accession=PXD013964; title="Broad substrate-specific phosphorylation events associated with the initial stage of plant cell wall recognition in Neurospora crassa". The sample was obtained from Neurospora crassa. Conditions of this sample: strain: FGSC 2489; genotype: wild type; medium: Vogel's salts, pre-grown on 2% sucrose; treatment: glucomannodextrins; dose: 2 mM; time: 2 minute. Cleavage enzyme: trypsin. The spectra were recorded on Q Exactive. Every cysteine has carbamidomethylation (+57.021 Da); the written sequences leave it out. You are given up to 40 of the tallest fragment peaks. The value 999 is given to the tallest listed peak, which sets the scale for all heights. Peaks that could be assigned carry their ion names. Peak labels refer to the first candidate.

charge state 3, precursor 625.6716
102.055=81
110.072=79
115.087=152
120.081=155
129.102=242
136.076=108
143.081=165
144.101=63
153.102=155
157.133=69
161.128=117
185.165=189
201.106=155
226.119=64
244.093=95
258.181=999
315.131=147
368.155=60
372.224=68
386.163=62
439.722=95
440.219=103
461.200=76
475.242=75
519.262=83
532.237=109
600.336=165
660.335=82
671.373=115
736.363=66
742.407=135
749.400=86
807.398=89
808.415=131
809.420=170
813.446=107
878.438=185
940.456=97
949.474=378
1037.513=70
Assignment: not identified
Precursor neutral mass: 1873.993 Da